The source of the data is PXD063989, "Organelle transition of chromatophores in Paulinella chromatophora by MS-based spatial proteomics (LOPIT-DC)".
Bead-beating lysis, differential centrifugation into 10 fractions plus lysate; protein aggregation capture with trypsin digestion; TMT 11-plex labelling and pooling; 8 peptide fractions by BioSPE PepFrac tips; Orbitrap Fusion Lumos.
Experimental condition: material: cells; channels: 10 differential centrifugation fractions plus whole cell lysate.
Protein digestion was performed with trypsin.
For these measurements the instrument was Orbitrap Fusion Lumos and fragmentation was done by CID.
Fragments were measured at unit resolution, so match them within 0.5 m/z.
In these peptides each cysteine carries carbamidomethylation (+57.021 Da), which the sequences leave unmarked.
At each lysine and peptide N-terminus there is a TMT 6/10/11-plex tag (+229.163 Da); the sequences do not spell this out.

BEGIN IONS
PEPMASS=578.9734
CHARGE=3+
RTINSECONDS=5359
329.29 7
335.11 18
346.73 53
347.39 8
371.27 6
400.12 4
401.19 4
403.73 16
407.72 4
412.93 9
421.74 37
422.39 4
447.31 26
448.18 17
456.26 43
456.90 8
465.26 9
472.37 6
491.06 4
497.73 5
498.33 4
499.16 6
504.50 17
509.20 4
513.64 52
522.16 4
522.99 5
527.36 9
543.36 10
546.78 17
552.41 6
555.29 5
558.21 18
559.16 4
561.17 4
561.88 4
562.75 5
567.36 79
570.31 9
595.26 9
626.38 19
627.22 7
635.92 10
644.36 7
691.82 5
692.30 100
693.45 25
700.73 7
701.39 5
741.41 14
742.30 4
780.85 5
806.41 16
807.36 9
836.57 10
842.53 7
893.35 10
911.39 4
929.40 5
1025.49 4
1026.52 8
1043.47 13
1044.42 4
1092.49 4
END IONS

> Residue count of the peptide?
It contains 13 residues.

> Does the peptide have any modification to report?
Modifications to report: none.

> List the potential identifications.
VPTVDTSNPFICR [99%]

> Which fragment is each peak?
329.29  b1
335.11  y2
346.73  y5 2+
403.73  y6 2+
412.93  b6-H2O 2+
421.74  b6 2+
447.31  y7 2+
448.18  y3
456.26  b7-H2O 2+
465.26  b7 2+
497.73  y8 2+
527.36  b3
555.29  y9 2+
595.26  y4
626.38  b4
627.22  b4 isotope
644.36  b10 2+
691.82  b11-H2O 2+
692.30  y5
693.45  y5 isotope
741.41  b5
742.30  b5 isotope
780.85  b12 2+
806.41  y6
807.36  y6 isotope
842.53  b6
893.35  y7
929.40  b7
1025.49  b8-H2O
1026.52  b8-NH3
1043.47  b8
1044.42  b8 isotope

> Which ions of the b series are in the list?
b1, b3, b4, b5, b6, b7, b8, b10 and b12.

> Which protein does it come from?
Phosphoribulokinase (prk, B1X3P2), residues 214 to 226 (not unique: other genes encoding it, 1).